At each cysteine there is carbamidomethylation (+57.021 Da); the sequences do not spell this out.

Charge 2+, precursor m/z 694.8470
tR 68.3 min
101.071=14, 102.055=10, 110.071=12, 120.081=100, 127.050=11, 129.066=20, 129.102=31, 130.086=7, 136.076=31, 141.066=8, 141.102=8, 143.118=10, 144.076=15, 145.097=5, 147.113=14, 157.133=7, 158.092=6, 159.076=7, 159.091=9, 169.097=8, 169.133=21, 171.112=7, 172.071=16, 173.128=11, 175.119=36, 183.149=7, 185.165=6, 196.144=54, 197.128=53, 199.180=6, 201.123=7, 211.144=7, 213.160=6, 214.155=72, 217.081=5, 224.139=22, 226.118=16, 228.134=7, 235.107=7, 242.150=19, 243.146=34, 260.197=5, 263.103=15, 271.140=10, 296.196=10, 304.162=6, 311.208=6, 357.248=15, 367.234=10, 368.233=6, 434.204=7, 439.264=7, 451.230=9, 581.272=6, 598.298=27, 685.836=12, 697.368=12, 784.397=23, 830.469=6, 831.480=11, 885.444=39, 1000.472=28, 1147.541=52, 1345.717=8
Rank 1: QIFDTSVFFER
Certainty: 0.99
Precursor error: +1.6 ppm
From protein: SEC7 domain-containing protein (PTTT1_LOCUS9206, A0A8J9T0E8)
Protein positions: 422-432
Neutral mass: 1387.679 Da
Peak identities: a1 (101.071), immonium E (102.055), immonium F (120.081), y1-NH3 (158.092), y1 (175.119), a2 (214.155), internal DT (217.081), b2-H2O (224.139), internal FD-CO (235.107), b2 (242.150), internal FD (263.103), y2 (304.162), y3-NH3 (434.204), y3 (451.230), y4-NH3 (581.272), y4 (598.298), precursor-H2O^2 (685.836), y5 (697.368), y6 (784.397), y7 (885.444), y8 (1000.472), y9 (1147.541)

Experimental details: This sample is of Phaeodactylum tricornutum origin. The sample: material: cells. Protease used: trypsin. Data acquired on Q Exactive Plus.